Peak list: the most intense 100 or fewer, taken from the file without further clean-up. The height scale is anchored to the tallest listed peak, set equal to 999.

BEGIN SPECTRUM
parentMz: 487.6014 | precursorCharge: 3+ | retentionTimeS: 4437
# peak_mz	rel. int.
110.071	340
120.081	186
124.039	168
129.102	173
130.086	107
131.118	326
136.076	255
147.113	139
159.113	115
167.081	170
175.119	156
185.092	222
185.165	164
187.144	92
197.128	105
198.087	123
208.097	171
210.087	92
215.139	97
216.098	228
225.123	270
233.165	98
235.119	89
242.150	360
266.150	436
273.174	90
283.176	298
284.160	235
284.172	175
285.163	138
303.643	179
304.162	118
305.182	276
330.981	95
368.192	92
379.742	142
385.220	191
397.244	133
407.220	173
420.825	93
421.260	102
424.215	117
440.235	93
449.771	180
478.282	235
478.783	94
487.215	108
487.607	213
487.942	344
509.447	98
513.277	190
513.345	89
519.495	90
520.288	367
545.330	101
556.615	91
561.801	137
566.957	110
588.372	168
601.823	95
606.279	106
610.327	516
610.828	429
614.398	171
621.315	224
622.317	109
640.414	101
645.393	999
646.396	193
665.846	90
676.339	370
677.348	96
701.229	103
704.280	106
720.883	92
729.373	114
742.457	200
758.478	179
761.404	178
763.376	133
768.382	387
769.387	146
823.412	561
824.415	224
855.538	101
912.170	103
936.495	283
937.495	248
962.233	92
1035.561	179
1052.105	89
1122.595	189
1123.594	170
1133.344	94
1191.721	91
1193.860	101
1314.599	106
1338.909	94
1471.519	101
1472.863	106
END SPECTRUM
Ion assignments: 110.07 = imm. H | 120.08 = imm. F | 129.10 = y1-18 | 130.09 = y1-17 | 136.08 = imm. Y | 147.11 = y1 | 225.12 = b2-17 | 242.15 = b2 | 266.15 = internal-PSV-18 | 284.16 = internal-PSV | 284.17 = y2 | 368.19 = y3-17 | 385.22 = y3 | 397.24 = internal-PSVL | 407.22 = y10^3+ | 513.28 = y4 | 561.80 = y9^2+ | 610.33 = y10^2+ | 610.83 = y10^2+ iso1 | 665.85 = y11-17^2+ | 676.34 = y5 | 677.35 = y5 iso1 | 823.41 = y6 | 824.42 = y6 iso1 | 936.50 = y7 | 937.50 = y7 iso1 | 1035.56 = y8 | 1122.60 = y9 | 1123.59 = y9 iso1
Assignment: IQPSVLFYQTHK
Estimated confidence: 99%
Modifications: none; Monoisotopic mass: 1459.7823 Da; Precursor mass error: +0.0 ppm; Explained intensity: 38%; Bonds covered: 10 of 11; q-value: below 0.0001; Source protein: USP domain-containing protein (CHLRE_12g508250v5, A0A2K3D2Q9); Species: Chlamydomonas reinhardtii; Residues the ladder does not order: I1-Q2
Likely co-fragmented peptide: GGTLGGLLSAK (2+), giving 216.10 = b3 | 305.18 = y3 | 588.37 = y6 | 645.39 = y7 | 758.48 = y8

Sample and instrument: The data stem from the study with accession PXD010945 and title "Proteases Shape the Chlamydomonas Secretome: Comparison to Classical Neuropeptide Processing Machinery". The biological material was derived from Chlamydomonas reinhardtii. The sample: material: soluble secretome of mating gametes; extract: SDS-PAGE gel slice, tryptic digest. Proteolytic enzyme: trypsin. The instrument used was Orbitrap Fusion.